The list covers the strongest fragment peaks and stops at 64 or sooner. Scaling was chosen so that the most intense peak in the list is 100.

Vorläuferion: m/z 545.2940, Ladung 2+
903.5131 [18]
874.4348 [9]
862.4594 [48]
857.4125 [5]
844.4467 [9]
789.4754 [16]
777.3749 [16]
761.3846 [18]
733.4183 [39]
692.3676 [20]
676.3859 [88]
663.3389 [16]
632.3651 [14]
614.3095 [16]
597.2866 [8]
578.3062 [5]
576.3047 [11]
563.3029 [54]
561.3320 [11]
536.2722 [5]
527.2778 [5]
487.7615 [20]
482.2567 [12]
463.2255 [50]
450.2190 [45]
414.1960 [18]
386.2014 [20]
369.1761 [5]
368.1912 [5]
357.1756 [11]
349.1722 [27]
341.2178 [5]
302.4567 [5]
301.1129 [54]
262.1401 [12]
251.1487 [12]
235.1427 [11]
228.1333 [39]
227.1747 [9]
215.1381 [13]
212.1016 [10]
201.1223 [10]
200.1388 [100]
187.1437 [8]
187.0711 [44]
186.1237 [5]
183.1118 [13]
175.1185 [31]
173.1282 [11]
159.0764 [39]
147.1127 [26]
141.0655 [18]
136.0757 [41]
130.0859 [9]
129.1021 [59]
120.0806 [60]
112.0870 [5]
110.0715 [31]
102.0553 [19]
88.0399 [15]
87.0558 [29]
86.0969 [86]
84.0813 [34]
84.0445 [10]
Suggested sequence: GENIIITSDK (secure)
Modifications: none
Calculated monoisotopic mass: 1088.5714 Da
Explained intensity: 49%
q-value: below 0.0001
Species: Nasonia vitripennis
Measured neutral mass: 1088.573 Da
Stretches of unproven order: G1-E2
Matched peaks:
  84.04 imm(E-H2O)
  84.08 imm(K-NH3)
  86.10 imm(L/I)
  87.06 imm(N)
  88.04 imm(D)
  102.06 imm(E)
  129.10 y1-H2O
  130.09 y1-NH3
  147.11 y1
  159.08 a2
  187.07 b2
  262.14 y2
  301.11 b3
  341.22 internal NII
  349.17 y3
  357.18 internal ENI
  386.20 a4
  414.20 b4
  450.22 y4
  527.28 b5
  563.30 y5
  676.39 y6
  789.48 y7
  903.51 y8
Probably co-isolated: KLENEFPNSINSSR (3+, m/z 545.61): y1 175.12, y4 463.23, b5 614.31, y6 663.34, b6 761.38, y8 874.43

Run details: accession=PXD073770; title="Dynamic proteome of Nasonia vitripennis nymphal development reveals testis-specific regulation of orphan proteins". This one is from Nasonia vitripennis. Digested with trypsin. Measurements were performed with Q Exactive HF as the instrument.